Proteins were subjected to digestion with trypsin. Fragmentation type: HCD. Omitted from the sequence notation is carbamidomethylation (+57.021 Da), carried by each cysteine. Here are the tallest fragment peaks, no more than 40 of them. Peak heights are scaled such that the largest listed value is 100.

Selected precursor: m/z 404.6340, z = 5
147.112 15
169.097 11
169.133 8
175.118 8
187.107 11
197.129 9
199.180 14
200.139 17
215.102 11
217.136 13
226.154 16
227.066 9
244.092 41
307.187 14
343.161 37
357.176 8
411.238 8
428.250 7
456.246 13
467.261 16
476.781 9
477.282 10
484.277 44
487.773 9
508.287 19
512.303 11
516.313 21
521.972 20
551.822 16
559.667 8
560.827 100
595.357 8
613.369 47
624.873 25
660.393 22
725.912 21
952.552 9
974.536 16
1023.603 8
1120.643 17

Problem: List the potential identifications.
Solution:
1) VDQIIMAKPAGGPKPPSGKK (confidence 99%)

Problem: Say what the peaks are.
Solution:
y1	147.11
y5	516.31
y6	613.37
y6++	307.19
y10	952.55
y10++	476.78
y11++	512.30
y12	1120.64
y12++	560.83
y13++	624.87
y14++	660.39
y15++	725.91
y15+++	484.28
y16+++	521.97
y17+++	559.67
b2	215.10
b3	343.16
b4	456.25
y6-H2O	595.36
y12-H2O++	551.82
a2	187.11
a4	428.25
internal-PA	169.10
internal-AK	200.14
internal-KP	226.15
internal-DQ	244.09
internal-DQI	357.18
internal-PPSGK	467.26
internal-PAGGPK	508.29
y10++ isotope	477.28

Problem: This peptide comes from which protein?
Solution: T-complex protein 1 subunit theta (CCT8, P50990), residues 521 to 540.

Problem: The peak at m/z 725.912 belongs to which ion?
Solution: Peak m/z 725.912 -> y15++: the last 15 residues (MAKPAGGPKPPSGKK), charge 2+.

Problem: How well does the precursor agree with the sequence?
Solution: By calculation the m/z is 404.6342, which means an error of -0.5 ppm.